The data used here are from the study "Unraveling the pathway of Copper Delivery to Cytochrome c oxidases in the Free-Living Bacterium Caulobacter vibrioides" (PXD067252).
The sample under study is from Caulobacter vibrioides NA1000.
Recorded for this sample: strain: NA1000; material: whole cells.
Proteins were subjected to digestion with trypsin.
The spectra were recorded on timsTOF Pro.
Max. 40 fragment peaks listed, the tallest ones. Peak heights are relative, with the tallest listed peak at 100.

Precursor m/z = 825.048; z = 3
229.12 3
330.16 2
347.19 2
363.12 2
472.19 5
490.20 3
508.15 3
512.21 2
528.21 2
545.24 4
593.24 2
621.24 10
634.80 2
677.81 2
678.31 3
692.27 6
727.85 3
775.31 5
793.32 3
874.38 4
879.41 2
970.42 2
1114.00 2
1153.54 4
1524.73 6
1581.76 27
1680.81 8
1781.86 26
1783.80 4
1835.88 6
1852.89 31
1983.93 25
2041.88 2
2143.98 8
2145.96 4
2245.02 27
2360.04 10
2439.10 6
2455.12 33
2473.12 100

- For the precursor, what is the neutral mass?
  From (m/z − 1.00728) × 3 we get 2472.122 Da.

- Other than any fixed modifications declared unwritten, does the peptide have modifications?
  Yes. Modification entry: carbamidomethylation on C4.

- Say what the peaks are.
  229.12 [b2], 330.16 [b3], 363.12 [internal C[Carbamidomethyl]MA], 472.19 [b4-H2O], 490.20 [b4], 508.15 [internal DTC[Carbamidomethyl]M], 593.24 [a5], 621.24 [b5], 677.81 [y12^2], 678.31 [y12^2 13C], 692.27 [b6], 775.31 [b7-H2O], 793.32 [b7], 874.38 [b8-H2O], 1114.00 [y21-H2O^2], 1153.54 [y10], 1524.73 [y14], 1581.76 [y15], 1680.81 [y16], 1781.86 [y17], 1835.88 [y18-NH3], 1852.89 [y18], 1983.93 [y19], 2143.98 [y20], 2245.02 [y21], 2360.04 [y22], 2473.12 [precursor]

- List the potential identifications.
  LDTC[Carbamidomethyl]MATVGAVSNPDHMNQNLGK 99%

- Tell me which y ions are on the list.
  y10, y12, y14, y15, y16, y17, y18, y19, y20, y21 and y22.

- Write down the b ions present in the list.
  b2, b3, b4, b5, b6 and b7.

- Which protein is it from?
  Large ribosomal subunit protein uL2 (rplB, B8H4D7), residues 185 to 207.